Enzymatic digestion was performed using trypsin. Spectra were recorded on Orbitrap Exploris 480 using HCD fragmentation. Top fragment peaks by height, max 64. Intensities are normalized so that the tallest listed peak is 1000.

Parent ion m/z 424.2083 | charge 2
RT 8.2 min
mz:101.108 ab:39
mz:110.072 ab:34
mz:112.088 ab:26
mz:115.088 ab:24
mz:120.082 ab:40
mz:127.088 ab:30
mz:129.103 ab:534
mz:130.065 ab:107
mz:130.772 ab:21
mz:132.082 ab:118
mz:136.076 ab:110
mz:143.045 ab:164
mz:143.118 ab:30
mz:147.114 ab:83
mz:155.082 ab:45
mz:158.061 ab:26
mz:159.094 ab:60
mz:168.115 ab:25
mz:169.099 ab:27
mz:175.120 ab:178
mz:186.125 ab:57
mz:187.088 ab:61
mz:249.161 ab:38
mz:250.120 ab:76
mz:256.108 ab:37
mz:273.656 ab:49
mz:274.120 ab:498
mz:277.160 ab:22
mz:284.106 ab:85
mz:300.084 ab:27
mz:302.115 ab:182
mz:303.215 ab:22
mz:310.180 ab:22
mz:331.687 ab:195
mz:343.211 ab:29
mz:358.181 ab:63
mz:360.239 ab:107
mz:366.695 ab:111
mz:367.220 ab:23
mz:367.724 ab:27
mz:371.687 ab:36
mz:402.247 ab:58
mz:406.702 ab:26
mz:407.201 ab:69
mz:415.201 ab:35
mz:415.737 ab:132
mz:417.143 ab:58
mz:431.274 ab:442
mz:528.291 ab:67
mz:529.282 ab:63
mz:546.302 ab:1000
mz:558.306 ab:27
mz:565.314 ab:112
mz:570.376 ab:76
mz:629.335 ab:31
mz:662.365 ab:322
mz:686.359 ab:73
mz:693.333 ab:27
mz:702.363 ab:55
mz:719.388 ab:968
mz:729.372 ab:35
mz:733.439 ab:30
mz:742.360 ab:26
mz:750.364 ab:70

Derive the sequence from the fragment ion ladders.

The precursor has m/z 424.2083 and charge 2+, which gives a neutral mass of 846.402 Da.

We read the y series from the C-terminus, starting from water plus a proton (19.018):
y1 175.120: +156.102 = R
y2 303.215: +128.095 = K
y3 360.239: +57.024 = G
y4 431.274: +71.035 = A
y5 546.302: +115.028 = D
From the final y ion to the full peptide (MH+): 301.11 = a gap (could be D + W, in either order)

b series read N-terminus first; origin at a proton (1.007):
b2 302.115: +301.108 = a gap (could be D + W, in either order)
b3 417.143: +115.028 = D

These steps get as far as <gap 301.108>DAGKR, leaving the gaps open.

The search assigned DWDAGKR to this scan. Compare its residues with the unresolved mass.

301.108 = DW (calculated 301.106)
Total: 846.398 Da calculated, 846.402 Da from the precursor.

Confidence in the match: confident
Peak assignments:
101.108 → imm(K)
112.088 → imm(R-NH3)
159.094 → imm(W)
175.120 → y1+
186.125 → internal-GK
273.656 → y5++
274.120 → a2+
284.106 → b2-H2O+
302.115 → b2+
303.215 → y2+
343.211 → y3-NH3+
358.181 → y6-NH3++
360.239 → y3+
366.695 → y6++
415.201 → precursor-H2O++
417.143 → b3+
431.274 → y4+
528.291 → y5-H2O+
546.302 → y5+